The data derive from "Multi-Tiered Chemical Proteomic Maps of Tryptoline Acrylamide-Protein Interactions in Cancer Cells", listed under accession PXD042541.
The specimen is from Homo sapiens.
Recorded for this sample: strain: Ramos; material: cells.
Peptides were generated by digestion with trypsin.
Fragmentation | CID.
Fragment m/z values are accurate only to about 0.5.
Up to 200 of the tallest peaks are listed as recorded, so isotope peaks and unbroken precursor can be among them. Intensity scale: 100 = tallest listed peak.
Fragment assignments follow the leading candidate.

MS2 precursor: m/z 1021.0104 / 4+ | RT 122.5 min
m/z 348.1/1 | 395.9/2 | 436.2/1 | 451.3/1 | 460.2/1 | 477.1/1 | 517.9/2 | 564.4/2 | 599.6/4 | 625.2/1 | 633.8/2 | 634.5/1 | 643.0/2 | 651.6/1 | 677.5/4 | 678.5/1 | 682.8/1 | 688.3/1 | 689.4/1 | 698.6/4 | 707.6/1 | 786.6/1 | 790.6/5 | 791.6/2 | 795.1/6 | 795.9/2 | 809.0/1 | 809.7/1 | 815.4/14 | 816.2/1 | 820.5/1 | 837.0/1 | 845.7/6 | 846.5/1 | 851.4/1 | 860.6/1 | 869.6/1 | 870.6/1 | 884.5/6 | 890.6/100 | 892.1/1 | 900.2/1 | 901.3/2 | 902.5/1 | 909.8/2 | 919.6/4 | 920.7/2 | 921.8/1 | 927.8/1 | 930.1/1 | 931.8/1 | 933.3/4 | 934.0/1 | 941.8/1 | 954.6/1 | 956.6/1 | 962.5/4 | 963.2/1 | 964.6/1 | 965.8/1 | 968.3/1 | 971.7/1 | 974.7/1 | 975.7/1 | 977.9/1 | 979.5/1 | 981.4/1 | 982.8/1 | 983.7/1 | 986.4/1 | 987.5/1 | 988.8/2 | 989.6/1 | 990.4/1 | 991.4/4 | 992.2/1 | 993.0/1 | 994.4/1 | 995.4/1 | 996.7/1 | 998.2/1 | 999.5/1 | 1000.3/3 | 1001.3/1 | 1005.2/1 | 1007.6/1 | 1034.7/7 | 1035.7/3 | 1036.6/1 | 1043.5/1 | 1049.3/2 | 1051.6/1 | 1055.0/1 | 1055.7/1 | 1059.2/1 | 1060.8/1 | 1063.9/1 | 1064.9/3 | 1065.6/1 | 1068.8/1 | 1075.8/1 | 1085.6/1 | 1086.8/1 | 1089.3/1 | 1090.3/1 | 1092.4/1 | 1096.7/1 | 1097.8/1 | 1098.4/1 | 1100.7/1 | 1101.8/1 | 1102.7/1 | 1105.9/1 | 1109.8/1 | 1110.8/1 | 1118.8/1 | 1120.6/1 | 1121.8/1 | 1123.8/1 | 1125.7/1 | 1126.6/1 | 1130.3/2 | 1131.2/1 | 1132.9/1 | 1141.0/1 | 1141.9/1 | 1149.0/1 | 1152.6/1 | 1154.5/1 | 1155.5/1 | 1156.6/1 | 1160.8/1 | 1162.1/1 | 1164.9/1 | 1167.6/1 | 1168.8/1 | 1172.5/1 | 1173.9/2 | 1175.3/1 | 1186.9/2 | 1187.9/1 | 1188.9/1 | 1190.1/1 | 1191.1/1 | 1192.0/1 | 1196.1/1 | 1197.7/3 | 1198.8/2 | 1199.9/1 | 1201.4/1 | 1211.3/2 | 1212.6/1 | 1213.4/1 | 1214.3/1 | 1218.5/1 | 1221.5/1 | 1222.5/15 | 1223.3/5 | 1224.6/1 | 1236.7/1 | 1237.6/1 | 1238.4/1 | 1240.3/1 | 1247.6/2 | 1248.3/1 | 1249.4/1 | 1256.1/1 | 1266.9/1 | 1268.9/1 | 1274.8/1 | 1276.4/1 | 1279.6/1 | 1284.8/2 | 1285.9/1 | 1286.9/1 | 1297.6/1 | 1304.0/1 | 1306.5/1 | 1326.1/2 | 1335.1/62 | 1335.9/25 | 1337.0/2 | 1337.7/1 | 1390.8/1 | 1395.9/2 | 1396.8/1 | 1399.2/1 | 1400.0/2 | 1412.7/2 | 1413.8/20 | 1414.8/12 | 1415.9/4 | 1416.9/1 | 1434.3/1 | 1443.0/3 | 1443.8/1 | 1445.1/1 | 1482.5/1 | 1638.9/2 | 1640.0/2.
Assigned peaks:
- y10++, 795.1
- y11++ +T, 845.7
- y13++ +YQ, 991.4
- y14++ +F, 1064.9
- y17++ +PSM, 1222.5
- y17+++, 815.4
- y19++ +PQ, 1335.1
- y19+++, 890.6
- y20+++ +E, 933.3
- y21++ +S, 1443.0
- y21+++, 962.5
- b3 +(+304.21)-MQL, 677.5
- b4 +L, 790.6
- b5 +E, 919.6
- b6 +D, 1034.7
- b7 +Y, 1197.7
- b8 +S, 1284.8
- b9 +E, 1413.8
- b3 isotope, 678.5
- b4 isotope, 791.6
- b5 isotope, 920.7
- b6 isotope, 1035.7
- b7 isotope, 1198.8
- b8 isotope, 1285.9
- b9 isotope, 1414.8
Best hit: (+304.21)-MQLLEDYSEPQPSMFYQTPQNEHIYQQK(+304.21) [0.99]
Mods: a TMTpro tag on the N-terminus and a TMTpro tag on K28
Molecular formula: C170[13C]14H276N40[15N]4O56S2
Calculated mass: 4079.9894 Da
Share of listed intensity explained: 57%
Cleavages seen: 12 of 27
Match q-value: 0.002
From protein: Rap guanine nucleotide exchange factor 1 (RAPGEF1, Q13905)
Species: Homo sapiens
Peptide ends: one end was not made by the enzyme
Order not shown by the fragments: M1-L3, P10-Q11, P12-M14, Y16-Q17, P19-K28